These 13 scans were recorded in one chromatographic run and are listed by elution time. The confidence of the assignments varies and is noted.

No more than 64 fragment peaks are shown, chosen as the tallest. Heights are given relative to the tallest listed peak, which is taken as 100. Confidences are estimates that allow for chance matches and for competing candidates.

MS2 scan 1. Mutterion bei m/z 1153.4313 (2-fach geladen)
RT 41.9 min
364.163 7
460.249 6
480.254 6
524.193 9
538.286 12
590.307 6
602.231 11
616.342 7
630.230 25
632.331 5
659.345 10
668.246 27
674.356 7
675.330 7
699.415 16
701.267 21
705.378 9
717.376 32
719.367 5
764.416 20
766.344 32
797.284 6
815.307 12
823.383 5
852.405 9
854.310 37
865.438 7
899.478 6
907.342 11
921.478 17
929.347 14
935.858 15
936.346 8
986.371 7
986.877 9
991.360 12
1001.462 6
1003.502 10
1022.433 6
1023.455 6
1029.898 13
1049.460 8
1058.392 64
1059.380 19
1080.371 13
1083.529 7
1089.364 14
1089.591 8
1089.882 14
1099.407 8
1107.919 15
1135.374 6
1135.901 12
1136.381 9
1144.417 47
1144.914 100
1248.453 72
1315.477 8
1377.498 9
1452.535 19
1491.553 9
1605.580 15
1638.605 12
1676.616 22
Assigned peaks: 364.163 y(3) +GC(+57.02)K, 524.193 y(4) +C(+57.02), 668.246 y(6) +GS, 797.284 y(7) +E, 854.310 y(8) +G, 991.360 y(9) +H, 1248.453 y(11) +PC(+57.02), 1377.498 y(12) +E, 1491.553 y(13) +N, 1605.580 y(14) +N, 1676.616 y(15) +A, 907.342 y(16)^2 +H, 935.858 y(17)^2 +G, 986.371 y(18)^2 +T, 1029.898 y(19)^2 +S, 630.230 b(6), 701.267 b(7) +A, 815.307 b(8) +N, 929.347 b(9) +N, 1058.392 b(10) +E, 1315.477 b(12) +PC(+57.02), 1452.535 b(13) +H, 1638.605 b(15) +GE, 1080.371 b(20)^2, 602.231 a(6), 1144.417 precursor-H2O^2, 1144.914 precursor-NH3^2, 986.877 y(18)^2 M+1
Ranked matches:
#1 SC(+57.02)STGHANNEPC(+57.02)HGEGSC(+57.02)GC(+57.02)K 99%
PTMs: carbamidomethylation on C2, carbamidomethylation on C12, carbamidomethylation on C18 and carbamidomethylation on C20

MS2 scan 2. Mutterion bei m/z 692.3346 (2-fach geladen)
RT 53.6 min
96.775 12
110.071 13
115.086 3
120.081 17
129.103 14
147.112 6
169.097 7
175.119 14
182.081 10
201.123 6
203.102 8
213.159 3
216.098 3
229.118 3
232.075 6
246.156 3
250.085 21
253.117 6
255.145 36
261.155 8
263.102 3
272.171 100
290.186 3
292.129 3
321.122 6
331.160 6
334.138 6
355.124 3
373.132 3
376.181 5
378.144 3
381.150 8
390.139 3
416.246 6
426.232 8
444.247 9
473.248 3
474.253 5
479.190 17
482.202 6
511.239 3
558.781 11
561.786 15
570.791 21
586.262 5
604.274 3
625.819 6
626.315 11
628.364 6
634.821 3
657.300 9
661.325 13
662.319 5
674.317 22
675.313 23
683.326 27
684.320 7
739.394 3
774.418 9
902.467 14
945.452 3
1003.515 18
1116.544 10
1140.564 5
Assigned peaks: 175.119 y(1) +R, 473.248 y(5), 661.325 y(7) +ST, 902.467 y(9) +QL, 1003.515 y(10) +T, 1140.564 y(11) +H, 570.791 y(11)^2, 634.821 y(12)^2 +Q, 381.150 b(3) +DQH, 482.202 b(4) +T, 561.786 y(11)-H2O^2, 625.819 y(12)-H2O^2, 216.098 a(2), 683.326 precursor-H2O^2, 110.071 Imm-H
Ranked matches:
#1 DQHTQLSTGGPSR 98%
PTMs: none

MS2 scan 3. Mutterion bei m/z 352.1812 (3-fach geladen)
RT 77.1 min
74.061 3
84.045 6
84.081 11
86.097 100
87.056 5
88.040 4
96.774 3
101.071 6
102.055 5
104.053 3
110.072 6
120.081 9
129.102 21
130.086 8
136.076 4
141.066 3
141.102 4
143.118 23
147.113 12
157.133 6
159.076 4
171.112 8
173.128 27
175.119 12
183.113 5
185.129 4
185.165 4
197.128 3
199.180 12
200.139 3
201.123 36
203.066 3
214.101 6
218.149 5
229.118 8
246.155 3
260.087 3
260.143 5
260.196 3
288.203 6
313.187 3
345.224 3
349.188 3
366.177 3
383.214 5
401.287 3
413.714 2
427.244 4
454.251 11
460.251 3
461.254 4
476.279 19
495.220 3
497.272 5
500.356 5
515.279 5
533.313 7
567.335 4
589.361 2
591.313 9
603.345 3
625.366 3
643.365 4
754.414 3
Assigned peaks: 175.119 y(1) +R, 246.155 y(2) +A, 383.214 y(3) +H, 454.251 y(4) +A, 567.335 y(5) +I, 413.714 y(8)^2 +DGS, 229.118 b(2) +DL, 88.040 a(1), 201.123 a(2), 260.087 int(DGS), 86.097 Imm-L/I, 110.072 Imm-H
Ranked matches:
#1 DLDGSIAHAR 80%

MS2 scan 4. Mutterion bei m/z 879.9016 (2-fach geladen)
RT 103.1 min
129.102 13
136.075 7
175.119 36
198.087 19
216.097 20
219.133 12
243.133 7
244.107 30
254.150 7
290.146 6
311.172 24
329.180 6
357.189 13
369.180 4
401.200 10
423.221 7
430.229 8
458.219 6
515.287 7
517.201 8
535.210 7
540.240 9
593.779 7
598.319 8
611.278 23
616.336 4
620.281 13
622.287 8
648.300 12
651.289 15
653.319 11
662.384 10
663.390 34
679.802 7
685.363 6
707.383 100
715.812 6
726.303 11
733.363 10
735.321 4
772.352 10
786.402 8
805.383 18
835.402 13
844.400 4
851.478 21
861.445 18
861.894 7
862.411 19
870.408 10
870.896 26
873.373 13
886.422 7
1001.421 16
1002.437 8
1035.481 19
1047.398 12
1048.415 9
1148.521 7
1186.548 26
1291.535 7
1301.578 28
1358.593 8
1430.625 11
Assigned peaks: -
Ranked matches: unassigned

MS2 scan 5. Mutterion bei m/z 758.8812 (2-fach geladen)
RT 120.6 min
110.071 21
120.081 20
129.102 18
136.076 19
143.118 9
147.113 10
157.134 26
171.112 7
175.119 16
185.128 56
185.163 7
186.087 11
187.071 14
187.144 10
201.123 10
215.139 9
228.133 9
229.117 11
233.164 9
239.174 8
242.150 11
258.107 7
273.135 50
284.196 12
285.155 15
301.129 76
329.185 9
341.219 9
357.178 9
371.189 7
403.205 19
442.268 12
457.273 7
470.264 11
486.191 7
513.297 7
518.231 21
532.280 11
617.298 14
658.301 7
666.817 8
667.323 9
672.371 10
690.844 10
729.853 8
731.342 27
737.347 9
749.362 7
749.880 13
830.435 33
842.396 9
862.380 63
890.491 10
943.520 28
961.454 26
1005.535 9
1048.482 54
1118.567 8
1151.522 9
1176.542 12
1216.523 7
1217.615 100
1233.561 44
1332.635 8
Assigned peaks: 175.119 y(1) +R, 403.205 y(4) +NGG, 518.231 y(5) +D, 617.298 y(6) +V, 731.342 y(7) +N, 862.380 y(8) +M, 961.454 y(9) +V, 1048.482 y(10) +S, 1176.542 y(11) +Q, 1233.561 y(12) +G, 1332.635 y(13) +V, 666.817 y(13)^2, 185.128 b(2) +AL, 284.196 b(3) +V, 341.219 b(4) +G, 658.301 y(13)-NH3^2, 157.134 a(2), 749.880 precursor-H2O^2, 285.155 int(VGQ), 667.323 y(13)^2 M+1
Ranked matches:
#1 ALVGQSVMNVDNGGR 99%
PTMs: none

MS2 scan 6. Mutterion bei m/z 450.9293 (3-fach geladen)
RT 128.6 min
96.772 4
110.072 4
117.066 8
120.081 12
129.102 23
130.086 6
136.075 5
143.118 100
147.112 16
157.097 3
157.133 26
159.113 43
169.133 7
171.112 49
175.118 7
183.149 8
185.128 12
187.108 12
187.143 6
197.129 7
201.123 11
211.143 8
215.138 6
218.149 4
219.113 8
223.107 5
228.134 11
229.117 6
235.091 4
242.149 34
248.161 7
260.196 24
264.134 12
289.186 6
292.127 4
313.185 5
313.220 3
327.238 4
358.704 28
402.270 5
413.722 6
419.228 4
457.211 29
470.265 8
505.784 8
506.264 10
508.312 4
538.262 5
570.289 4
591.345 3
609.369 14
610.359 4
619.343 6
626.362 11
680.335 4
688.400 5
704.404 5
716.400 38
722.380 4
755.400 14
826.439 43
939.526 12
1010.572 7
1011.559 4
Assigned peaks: 147.112 y(1) +K, 218.149 y(2) +A, 289.186 y(3) +A, 402.270 y(4) +L, 626.362 y(6) +SH, 755.400 y(7) +E, 826.439 y(8) +A, 413.722 y(8)^2, 939.526 y(9) +I, 470.265 y(9)^2, 505.784 y(10)^2 +A, 171.112 b(2) +AV, 228.134 b(3) +G, 129.102 y(1)-H2O, 130.086 y(1)-NH3, 201.123 y(2)-NH3, 143.118 a(2), 157.097 int(VG), 157.133 int(LA-CO), 185.128 int(LA), 242.149 int(GLA), 110.072 Imm-H
Ranked matches:
#1 AVGLAIAESHLAAK 99%
PTMs: none

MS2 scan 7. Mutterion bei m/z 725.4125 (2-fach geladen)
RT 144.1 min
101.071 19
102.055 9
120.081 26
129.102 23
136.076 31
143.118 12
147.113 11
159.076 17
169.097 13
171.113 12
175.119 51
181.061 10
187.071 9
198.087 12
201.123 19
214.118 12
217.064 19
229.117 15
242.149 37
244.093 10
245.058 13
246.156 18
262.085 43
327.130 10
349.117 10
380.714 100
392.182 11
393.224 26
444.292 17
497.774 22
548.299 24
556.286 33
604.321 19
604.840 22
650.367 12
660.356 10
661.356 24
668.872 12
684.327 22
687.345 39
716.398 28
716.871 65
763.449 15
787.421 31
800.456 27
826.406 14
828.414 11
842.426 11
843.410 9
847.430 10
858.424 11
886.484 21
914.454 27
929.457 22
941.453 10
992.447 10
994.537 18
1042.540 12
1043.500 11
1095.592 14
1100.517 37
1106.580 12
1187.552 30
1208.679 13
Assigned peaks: 175.119 y(1) +R, 444.292 y(4) +VIG, 800.456 y(8), 994.537 y(9) +H(+57.02), 497.774 y(9)^2, 1095.592 y(10) +T, 548.299 y(10)^2, 1208.679 y(11) +L, 604.840 y(11)^2, 668.872 y(12)^2 +Q, 242.149 b(2) +IQ, 650.367 b(5) +LTH(+57.02), 763.449 b(6) +L, 660.356 y(12)-NH3^2, 716.398 precursor-H2O^2, 244.093 int(GAD), 101.071 Imm-Q
Ranked matches:
#1 IQLTH(+57.02)LGADVIGR 90%
PTMs: carbamidomethylation on H5

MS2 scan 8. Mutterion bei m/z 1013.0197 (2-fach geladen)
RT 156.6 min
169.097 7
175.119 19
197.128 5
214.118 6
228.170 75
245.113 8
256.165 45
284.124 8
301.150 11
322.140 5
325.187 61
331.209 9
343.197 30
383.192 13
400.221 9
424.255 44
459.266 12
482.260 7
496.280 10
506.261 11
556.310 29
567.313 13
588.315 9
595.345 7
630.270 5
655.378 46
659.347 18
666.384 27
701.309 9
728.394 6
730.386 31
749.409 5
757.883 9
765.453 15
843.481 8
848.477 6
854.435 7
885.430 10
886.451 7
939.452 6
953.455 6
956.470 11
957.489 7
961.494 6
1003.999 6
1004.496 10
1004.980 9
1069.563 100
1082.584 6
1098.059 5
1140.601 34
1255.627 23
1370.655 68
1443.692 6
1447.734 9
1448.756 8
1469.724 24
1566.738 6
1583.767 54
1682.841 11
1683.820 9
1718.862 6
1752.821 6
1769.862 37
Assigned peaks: 175.119 y(1) +R, 331.209 y(3) +GV, 459.266 y(4) +Q, 588.315 y(5) +E, 659.347 y(6) +A, 730.386 y(7) +A, 1069.563 y(10) +PEI, 1140.601 y(11) +A, 1255.627 y(12) +D, 1370.655 y(13) +D, 1469.724 y(14) +V, 1583.767 y(15) +N, 1682.841 y(16) +V, 1769.862 y(17) +S, 256.165 b(2) +(+57.02)-VV, 343.197 b(3) +S, 556.310 b(5) +VN, 655.378 b(6) +V, 885.430 b(8) +DD, 956.470 b(9) +A, 325.187 b(3)-H2O, 424.255 b(4)-H2O, 228.170 a(2), 1004.496 precursor-NH3^2, 169.097 int(AP), 214.118 int(VN), 284.124 int(DAP), 301.150 int(SVN), 400.221 int(VSVN), 482.260 int(PEIAA)
Ranked matches:
#1 (+57.02)-VVSVNVDDAPEIAAEQGVR 70%

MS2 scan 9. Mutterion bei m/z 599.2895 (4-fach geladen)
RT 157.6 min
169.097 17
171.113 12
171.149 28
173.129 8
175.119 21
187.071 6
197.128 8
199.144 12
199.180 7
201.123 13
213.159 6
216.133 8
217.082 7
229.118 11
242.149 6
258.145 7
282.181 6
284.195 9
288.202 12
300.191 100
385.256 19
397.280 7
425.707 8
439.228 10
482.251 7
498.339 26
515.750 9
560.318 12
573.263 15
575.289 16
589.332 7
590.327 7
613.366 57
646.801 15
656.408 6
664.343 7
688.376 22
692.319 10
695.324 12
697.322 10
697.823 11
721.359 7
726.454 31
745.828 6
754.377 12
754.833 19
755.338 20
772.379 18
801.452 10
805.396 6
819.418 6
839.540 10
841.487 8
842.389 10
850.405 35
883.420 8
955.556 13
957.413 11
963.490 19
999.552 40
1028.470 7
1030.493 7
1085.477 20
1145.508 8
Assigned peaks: 754.377 y(6), 883.420 y(7) +E, 1030.493 y(8) +F, 515.750 y(8)^2, 1145.508 y(9) +D, 573.263 y(9)^2, 646.801 y(10)^2 +F, 697.322 y(11)^2 +T, 754.833 y(12)^2 +D, 216.133 b(2) +SK, 772.379 b(7), 258.145 y(2)-NH3, 745.828 y(12)-H2O^2, 697.823 y(11)^2 M+1, 755.338 y(12)^2 M+1
Ranked matches:
#1 SKQGLEELDTFDFEDHVQQK picked at isotope +1 90%
PTMs: none

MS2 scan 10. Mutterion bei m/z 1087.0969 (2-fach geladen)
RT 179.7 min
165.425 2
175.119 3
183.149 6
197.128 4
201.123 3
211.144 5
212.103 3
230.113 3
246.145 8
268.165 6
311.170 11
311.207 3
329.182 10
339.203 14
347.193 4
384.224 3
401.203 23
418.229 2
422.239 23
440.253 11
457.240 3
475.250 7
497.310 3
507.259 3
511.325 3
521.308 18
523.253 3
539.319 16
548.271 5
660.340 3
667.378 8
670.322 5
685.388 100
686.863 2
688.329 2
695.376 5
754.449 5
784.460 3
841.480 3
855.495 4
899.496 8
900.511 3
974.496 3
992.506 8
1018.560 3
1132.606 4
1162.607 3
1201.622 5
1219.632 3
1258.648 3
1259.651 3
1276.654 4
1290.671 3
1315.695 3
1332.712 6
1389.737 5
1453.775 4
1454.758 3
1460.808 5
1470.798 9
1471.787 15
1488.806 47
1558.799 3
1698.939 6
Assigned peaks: 246.145 y(2) +VQ, 347.193 y(3) +T, 418.229 y(4) +A, 475.250 y(5) +G, 685.388 y(7) +PI, 784.460 y(8) +V, 841.480 y(9) +G, 384.224 b(4), 497.310 b(5) +L, 754.449 b(7) +KE, 855.495 b(8) +T, 1018.560 b(9) +Y, 1132.606 b(10) +N, 1219.632 b(11) +S, 1332.712 b(12) +L, 1389.737 b(13) +G, 695.376 b(13)^2, 1488.806 b(14) +V, 1698.939 b(16) +PI, 329.182 y(3)-H2O, 401.203 y(4)-NH3, 457.240 y(5)-H2O, 667.378 y(7)-H2O, 1201.622 b(11)-H2O, 1315.695 b(12)-NH3, 686.863 b(13)-NH3^2, 1470.798 b(14)-H2O, 1471.787 b(14)-NH3, 1460.808 a(14), 183.149 int(PI-CO), 197.128 int(VP), 201.123 int(SL), 211.144 int(PI), 212.103 int(GAT-H2O), 230.113 int(GAT), 268.165 int(PIG), 339.203 int(PIGA), 440.253 int(PIGAT), 539.319 int(PIGATV)
Ranked matches:
#1 VLNGLKETYNSLGVPIGATVQ 99%
PTMs: none

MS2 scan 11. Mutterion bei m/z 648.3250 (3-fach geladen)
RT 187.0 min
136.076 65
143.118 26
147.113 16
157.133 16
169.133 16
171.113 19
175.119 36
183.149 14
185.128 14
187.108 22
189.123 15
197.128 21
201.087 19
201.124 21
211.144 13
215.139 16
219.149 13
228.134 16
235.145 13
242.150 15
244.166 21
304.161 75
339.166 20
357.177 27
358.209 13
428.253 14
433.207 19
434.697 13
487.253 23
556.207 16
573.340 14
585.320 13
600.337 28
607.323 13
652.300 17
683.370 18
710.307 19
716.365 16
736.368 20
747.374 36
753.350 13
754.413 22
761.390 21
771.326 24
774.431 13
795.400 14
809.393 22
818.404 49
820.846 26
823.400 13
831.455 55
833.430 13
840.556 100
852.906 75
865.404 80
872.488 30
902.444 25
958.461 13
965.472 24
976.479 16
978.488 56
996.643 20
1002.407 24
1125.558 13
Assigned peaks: 147.113 y(1) +K, 244.166 y(2) +P, 358.209 y(3) +N, 487.253 y(4) +E, 600.337 y(5) +I, 747.374 y(6) +M(+15.99), 818.404 y(7) +A, 965.472 y(8) +F, 607.323 b(5), 304.161 b(5)^2, 736.368 b(6) +E, 865.404 b(7) +E, 433.207 b(7)^2, 978.488 b(8) +I, 1125.558 b(9) +F, 683.370 y(6)-CH4SO, 754.413 y(7)-CH4SO, 339.166 int(IEN-H2O), 357.177 int(IEN)
Ranked matches:
#1 VLEH(+57.02)AEEIFAM(+15.99)IENPK 40%
#2 VLE(+57.02)HAEEIFAM(+15.99)IENPK 15%
#3 (+57.02)-VLEHAEEIFAM(+15.99)IENPK 15%
Same sequence; the site is what is uncertain.

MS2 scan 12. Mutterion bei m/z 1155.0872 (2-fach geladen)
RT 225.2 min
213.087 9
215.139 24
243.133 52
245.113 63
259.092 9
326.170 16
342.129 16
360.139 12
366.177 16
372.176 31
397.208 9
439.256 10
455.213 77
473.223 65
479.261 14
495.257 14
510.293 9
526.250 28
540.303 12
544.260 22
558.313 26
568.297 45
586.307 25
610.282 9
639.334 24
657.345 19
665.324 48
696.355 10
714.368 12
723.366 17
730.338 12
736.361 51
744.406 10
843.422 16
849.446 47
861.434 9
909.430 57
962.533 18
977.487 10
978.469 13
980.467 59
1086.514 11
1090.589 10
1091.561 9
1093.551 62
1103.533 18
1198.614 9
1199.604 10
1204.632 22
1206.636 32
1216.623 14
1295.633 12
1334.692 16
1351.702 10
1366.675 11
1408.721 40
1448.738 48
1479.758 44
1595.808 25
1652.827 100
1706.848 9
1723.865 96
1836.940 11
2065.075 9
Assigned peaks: 245.113 y(2) +PE, 495.257 y(4) +HL, 610.282 y(5) +D, 723.366 y(6) +L, 909.430 y(8) +GE, 980.467 y(9) +A, 1093.551 y(10) +L, 1206.636 y(11) +I, 1334.692 y(12) +Q, 1448.738 y(13) +N, 1595.808 y(14) +F, 1652.827 y(15) +G, 1723.865 y(16) +A, 1836.940 y(17) +I, 243.133 b(2) +LE, 372.176 b(3) +E, 473.223 b(4) +T, 586.307 b(5) +I, 657.345 b(6) +A, 714.368 b(7) +G, 861.434 b(8) +F, 1103.533 b(10) +NQ, 1216.623 b(11) +I, 2065.075 b(19), 1706.848 y(16)-NH3, 455.213 b(4)-H2O, 568.297 b(5)-H2O, 639.334 b(6)-H2O, 696.355 b(7)-H2O, 843.422 b(8)-H2O, 1086.514 b(10)-NH3, 1198.614 b(11)-H2O, 1199.604 b(11)-NH3, 215.139 a(2), 558.313 a(5), 259.092 int(EE), 342.129 int(EET-H2O), 360.139 int(EET), 366.177 int(LDH), 479.261 int(LDHL)
Ranked matches:
#1 LEETIAGFNQILAGELDHLPE 99%
PTMs: none

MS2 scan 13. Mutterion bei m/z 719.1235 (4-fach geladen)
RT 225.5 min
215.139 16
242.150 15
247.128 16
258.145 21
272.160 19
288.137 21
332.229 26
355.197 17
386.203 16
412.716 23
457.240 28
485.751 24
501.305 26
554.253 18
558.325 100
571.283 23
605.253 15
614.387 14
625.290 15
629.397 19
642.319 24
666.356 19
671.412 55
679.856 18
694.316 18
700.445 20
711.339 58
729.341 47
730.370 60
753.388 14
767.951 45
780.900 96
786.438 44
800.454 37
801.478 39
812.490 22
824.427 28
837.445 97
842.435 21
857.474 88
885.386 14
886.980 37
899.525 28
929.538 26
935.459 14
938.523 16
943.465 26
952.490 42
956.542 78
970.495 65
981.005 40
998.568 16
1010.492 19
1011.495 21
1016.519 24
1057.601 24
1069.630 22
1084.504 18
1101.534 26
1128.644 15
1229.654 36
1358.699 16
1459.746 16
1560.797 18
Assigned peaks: 332.229 y(2) +K(+57.02)K, 558.325 y(4) +PE, 671.412 y(5) +L, 786.438 y(6) +D, 857.474 y(7) +A, 956.542 y(8) +V, 1069.630 y(9) +I, 1229.654 y(10) +C(+57.02), 1358.699 y(11) +E, 679.856 y(11)^2, 1459.746 y(12) +T, 730.370 y(12)^2, 1560.797 y(13) +T, 780.900 y(13)^2, 837.445 y(14)^2 +L, 886.980 y(15)^2 +V, 952.490 y(16)^2 +M, 981.005 y(17)^2 +G, 1016.519 y(18)^2 +A, 258.145 b(3) +SGL, 386.203 b(4) +Q, 571.283 b(6) +NA, 642.319 b(7) +A, 842.435 b(9) +SI, 970.495 b(11) +AG, 1101.534 b(12) +M, 938.523 y(8)-H2O, 554.253 b(6)-NH3, 625.290 b(7)-NH3, 711.339 b(8)-H2O, 824.427 b(9)-H2O, 1084.504 b(12)-NH3, 215.139 int(LT), 242.150 int(LQ), 272.160 int(ASI), 288.137 int(GMV)
Ranked matches:
#1 SGLQNAASIAGMVLTTEC(+57.02)IVADLPEK(+57.02)K 65%
#2 SGLQNAASIAGMVLTTEC(+57.02)IVADLPEKK(+57.02) 5%
Same sequence; the site is what is uncertain.

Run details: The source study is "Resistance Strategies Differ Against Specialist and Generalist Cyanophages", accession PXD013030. Proteins were digested with trypsin. Instrument used: Q Exactive. Fragmentation used: HCD.